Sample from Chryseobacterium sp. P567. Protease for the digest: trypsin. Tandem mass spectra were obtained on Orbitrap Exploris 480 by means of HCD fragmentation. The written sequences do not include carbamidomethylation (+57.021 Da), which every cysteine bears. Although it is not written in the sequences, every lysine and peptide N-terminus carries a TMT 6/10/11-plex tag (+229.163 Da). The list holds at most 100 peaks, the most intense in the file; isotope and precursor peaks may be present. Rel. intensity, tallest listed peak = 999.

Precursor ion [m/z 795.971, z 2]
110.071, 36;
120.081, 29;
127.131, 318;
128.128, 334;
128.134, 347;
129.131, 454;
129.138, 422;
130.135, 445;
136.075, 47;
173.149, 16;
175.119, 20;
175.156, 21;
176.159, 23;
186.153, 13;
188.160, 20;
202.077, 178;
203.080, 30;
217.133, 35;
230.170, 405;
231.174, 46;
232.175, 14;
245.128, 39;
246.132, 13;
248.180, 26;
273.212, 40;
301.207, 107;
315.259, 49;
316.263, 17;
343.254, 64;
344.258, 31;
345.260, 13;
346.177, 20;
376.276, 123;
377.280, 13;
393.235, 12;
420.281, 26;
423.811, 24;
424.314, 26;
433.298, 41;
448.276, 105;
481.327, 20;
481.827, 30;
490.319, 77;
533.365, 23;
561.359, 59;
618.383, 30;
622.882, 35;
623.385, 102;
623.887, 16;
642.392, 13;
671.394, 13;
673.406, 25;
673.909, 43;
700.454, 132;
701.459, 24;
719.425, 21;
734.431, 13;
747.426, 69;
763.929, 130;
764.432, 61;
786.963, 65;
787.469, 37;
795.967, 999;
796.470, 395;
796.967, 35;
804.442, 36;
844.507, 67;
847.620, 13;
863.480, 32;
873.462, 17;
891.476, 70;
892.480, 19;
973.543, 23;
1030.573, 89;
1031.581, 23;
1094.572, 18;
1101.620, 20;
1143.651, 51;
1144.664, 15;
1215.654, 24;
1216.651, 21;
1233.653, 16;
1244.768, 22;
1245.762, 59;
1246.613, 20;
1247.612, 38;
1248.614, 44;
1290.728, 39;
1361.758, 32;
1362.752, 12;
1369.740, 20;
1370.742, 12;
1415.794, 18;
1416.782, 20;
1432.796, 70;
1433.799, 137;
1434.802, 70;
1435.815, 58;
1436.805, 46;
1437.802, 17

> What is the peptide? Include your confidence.
AFLGEGSPINK
Certainty: 90%

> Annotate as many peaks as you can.
y1 at 376.276, y2 at 490.319, y4 at 700.454, y6 at 844.507, y7 at 973.543, y8 at 1030.573, y9 at 1143.651, y10 at 1290.728, b1 at 301.207, b2 at 448.276, b3 at 561.359, b4 at 618.383, b5 at 747.426, b6 at 804.442, b7 at 891.476, b9 at 1101.620, b10 at 1215.654, b7-H2O at 873.462, a1 at 273.212, a2 at 420.281, a3 at 533.365, a5 at 719.425, a7 at 863.480, p-H2O²⁺ at 786.963, p²⁺ at 795.967, Imm-F at 120.081, cleaved tag at 230.170, tag reporter at 127.131, tag reporter at 128.128, tag reporter at 128.134, tag reporter at 129.131, tag reporter at 129.138, tag reporter at 130.135, cleaved tag isotope at 231.174, cleaved tag 2nd isotope at 232.175, y1 isotope at 377.280, y4 isotope at 701.459, p-H2O²⁺ isotope at 787.469, p²⁺ isotope at 796.470, p²⁺ 2nd isotope at 796.967, b7 isotope at 892.480, y8 isotope at 1031.581, y9 isotope at 1144.664, b10 isotope at 1216.651

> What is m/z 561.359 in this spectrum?
Ion b3 is the peak at m/z 561.359: the first 3 residues (AFL), charge 1+.